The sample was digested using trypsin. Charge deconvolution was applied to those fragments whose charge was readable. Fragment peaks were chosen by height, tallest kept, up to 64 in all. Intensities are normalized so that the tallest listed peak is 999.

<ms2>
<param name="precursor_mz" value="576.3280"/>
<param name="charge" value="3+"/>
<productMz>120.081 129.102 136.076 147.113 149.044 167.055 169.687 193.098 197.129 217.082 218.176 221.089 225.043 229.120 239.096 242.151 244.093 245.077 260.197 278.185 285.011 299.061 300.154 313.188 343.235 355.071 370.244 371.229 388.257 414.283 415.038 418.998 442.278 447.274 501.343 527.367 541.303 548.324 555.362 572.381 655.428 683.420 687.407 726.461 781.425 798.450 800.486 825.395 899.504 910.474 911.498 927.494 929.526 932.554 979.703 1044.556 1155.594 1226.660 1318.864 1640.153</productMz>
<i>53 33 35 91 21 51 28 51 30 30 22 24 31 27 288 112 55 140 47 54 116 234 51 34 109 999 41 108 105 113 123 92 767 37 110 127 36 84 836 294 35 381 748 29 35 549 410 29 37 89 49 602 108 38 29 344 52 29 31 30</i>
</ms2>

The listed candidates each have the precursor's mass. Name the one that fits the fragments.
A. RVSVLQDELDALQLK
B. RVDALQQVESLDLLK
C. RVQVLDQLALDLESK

Candidate A, RVSVLQDELDALQLK.

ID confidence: 0.99
Fragment annotation: 129.102 -> y1-H2O, 147.113 -> y1, 217.082 -> int DE-CO, 229.120 -> int LD, 242.151 -> int LQ, 244.093 -> int QD, 245.077 -> int DE, 260.197 -> y2, 278.185 -> b5++, 300.154 -> int LDA, 313.188 -> int ALQ, 370.244 -> y3-H2O, 371.229 -> y3-NH3, 388.257 -> y3, 414.283 -> a4, 442.278 -> b4, 501.343 -> y4, 527.367 -> a5, 555.362 -> b5, 572.381 -> y5, 655.428 -> a6, 683.420 -> b6, 687.407 -> y6, 781.425 -> b7-NH3, 798.450 -> b7, 800.486 -> y7, 910.474 -> b8-NH3, 927.494 -> b8, 929.526 -> y8, 1044.556 -> y9, 1155.594 -> b10, 1226.660 -> b11